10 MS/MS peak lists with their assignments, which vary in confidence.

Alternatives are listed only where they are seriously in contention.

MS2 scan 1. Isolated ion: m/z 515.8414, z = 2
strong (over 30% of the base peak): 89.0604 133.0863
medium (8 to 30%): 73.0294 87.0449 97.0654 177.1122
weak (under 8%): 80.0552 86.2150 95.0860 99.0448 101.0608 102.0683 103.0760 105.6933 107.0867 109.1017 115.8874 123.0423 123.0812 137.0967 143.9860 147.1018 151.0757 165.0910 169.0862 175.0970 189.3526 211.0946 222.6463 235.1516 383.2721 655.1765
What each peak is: no ion series assigned
First choice: no peptide assigned

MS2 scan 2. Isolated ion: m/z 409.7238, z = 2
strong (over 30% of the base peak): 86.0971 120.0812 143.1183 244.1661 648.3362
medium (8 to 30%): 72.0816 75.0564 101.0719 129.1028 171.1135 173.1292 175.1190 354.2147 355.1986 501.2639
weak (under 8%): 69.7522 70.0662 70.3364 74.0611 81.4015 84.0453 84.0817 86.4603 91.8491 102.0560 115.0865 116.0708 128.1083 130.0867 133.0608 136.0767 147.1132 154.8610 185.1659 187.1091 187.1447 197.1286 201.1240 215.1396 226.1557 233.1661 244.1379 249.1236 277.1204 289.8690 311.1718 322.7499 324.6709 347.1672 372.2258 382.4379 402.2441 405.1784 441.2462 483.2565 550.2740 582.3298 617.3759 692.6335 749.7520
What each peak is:
ion	m/z
y1 +K	147.1132
y2 +P	244.1661
y3 +Q	372.2258
y4 +E	501.2639
y5 +F	648.3362
y5^2	324.6709
b2 +GI	171.1135
y1-18	129.1028
y1-17	130.0867
y2-18	226.1557
y3-18	354.2147
y3-17	355.1986
y4-18	483.2565
a2	143.1183
internal FE-28	249.1236
internal FE	277.1204
internal FEQ	405.1784
P immonium	70.0662
E-18 immonium	84.0453
K-17 immonium	84.0817
L/I immonium	86.0971
Q immonium	101.0719
E immonium	102.0560
F immonium	120.0812
First choice: GIFEQPK, highly likely, 85%
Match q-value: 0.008
Protein: Histone H1 (SMACR_05926, A0A8S8ZTV5)
Location: 96-102

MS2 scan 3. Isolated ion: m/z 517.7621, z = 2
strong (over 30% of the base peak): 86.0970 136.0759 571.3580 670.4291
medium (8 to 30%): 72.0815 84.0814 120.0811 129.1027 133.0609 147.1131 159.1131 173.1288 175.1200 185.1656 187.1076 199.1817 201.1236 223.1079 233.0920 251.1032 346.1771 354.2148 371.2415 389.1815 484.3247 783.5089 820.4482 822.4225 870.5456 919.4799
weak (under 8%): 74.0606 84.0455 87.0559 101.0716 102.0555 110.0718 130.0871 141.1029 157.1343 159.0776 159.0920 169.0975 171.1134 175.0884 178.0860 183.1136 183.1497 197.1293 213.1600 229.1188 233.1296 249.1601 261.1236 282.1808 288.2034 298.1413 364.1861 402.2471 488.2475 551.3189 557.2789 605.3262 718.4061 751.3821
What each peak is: no ion series assigned
First choice: unknown

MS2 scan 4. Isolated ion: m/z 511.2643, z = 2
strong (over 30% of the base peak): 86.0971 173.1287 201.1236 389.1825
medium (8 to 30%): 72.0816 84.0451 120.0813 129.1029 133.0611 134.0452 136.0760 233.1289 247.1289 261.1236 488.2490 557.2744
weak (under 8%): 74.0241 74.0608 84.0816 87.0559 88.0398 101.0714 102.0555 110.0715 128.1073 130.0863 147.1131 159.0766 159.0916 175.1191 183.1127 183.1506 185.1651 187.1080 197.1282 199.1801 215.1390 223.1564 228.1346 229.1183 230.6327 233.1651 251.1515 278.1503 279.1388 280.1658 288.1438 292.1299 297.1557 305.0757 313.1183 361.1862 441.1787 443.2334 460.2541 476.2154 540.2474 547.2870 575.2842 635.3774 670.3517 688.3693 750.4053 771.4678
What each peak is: no ion series assigned
First choice: not identified

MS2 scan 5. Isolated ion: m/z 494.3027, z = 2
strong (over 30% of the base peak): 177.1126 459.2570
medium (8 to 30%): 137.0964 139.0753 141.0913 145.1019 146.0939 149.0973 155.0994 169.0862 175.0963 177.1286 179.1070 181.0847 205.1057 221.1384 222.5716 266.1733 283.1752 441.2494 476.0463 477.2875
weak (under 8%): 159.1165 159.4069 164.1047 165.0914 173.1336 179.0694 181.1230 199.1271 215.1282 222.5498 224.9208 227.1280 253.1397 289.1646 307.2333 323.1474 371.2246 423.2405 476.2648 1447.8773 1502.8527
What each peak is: no ion series assigned
First choice: no peptide assigned

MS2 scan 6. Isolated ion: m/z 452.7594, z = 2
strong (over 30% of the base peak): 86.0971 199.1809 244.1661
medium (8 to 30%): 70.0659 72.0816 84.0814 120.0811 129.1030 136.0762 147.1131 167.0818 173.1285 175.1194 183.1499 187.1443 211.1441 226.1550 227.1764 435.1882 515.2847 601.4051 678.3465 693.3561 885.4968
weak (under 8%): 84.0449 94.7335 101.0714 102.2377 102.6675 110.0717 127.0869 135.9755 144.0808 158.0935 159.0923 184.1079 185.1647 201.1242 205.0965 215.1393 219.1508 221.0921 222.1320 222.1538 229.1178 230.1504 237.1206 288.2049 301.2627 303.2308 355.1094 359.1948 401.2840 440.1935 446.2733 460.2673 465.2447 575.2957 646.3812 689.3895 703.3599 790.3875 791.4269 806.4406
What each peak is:
ion	m/z
y1 +K	147.1131
y2 +P	244.1661
y3 +D	359.1948
y5 +GV	515.2847
y6 +Y	678.3465
y7 +L	791.4269
b2 +LL	227.1764
y1-18	129.1030
y2-18	226.1550
a2	199.1809
internal YG	221.0921
internal YGVD	435.1882
P immonium	70.0659
V immonium	72.0816
K-17 immonium	84.0814
L/I immonium	86.0971
Y immonium	136.0762
First choice: LLYGVDPK, highly likely, 85%
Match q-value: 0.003
Protein: Biotin carboxylase (SMACR_09567, A0A8S8ZG96)
Location: 412-419

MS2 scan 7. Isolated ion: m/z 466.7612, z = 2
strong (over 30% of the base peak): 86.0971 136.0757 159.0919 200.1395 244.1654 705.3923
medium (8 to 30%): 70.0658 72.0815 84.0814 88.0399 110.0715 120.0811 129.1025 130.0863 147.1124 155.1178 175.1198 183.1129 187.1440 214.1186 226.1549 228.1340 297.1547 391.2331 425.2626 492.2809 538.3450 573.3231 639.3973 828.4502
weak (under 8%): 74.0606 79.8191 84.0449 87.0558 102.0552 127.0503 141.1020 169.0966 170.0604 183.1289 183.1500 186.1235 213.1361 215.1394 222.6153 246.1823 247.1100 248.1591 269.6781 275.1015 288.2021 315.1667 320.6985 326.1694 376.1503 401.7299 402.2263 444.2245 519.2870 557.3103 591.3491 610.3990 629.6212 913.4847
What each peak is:
ion	m/z
y1 +K	147.1124
y2 +P	244.1654
y3 +F	391.2331
y4 +T	492.2809
y5 +V	591.3491
y6 +N	705.3923
b2 +NI	228.1340
y1-18	129.1025
y1-17	130.0863
y2-18	226.1549
a1	87.0558
a2	200.1395
internal NV-28	186.1235
internal NV	214.1186
internal NVT-18	297.1547
internal NVT	315.1667
P immonium	70.0658
V immonium	72.0815
T immonium	74.0606
K-17 immonium	84.0814
L/I immonium	86.0971
F immonium	120.0811
First choice: NINVTFPK, highly likely, 90%
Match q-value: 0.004
Protein: Uncharacterized protein (SMACR_01630, A0A8S8ZWR4)
Location: 646-653

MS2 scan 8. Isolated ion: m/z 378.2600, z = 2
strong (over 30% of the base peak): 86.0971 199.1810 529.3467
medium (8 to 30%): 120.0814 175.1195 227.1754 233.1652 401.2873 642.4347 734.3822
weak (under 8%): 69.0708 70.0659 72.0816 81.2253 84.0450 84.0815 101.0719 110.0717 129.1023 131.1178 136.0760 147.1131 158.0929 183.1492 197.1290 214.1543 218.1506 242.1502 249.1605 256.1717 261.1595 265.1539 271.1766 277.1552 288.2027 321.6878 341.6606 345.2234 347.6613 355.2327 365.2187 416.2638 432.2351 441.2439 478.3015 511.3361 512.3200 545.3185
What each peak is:
ion	m/z
y1 +R	175.1195
y2 +I	288.2027
y3 +G	345.2234
y4 +A	416.2638
y5 +L	529.3467
y6 +L	642.4347
b2 +LL	227.1754
y1-17	158.0929
y2-17	271.1766
y5-17	512.3200
a2	199.1810
internal LAG	242.1502
internal LLAG	355.2327
L/I immonium	86.0971
First choice: LLLAGIR, almost certain, 98%
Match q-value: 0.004
Protein: PCL7 protein (SMACR_04538, A0A8S8ZL18)
Location: 264-270

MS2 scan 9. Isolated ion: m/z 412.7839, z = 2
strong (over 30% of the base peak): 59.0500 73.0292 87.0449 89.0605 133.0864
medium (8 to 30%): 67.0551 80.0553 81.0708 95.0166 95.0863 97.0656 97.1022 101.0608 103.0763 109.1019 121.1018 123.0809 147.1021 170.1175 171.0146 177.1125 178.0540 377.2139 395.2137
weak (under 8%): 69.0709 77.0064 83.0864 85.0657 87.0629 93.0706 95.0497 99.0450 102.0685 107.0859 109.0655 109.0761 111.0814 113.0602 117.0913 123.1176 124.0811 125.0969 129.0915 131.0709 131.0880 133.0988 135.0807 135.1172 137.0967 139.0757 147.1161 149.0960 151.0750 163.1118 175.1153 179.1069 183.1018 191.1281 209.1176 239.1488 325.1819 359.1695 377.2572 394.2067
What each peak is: no ion series assigned
First choice: unassigned

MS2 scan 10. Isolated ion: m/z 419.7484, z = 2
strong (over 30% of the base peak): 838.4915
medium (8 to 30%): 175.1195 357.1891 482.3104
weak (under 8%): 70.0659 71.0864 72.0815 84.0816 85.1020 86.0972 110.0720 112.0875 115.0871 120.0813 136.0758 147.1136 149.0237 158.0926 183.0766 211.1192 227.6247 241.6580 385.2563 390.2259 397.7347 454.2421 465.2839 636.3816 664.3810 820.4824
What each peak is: no ion series assigned
First choice: no peptide assigned

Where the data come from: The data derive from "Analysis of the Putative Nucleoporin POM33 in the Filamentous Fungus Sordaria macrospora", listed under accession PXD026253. Sampled organism(s): Sordaria macrospora. Enzymatic digestion was performed using trypsin. Mass spectrometer: Q Exactive HF. Charge deconvolution was applied to those fragments whose charge was readable.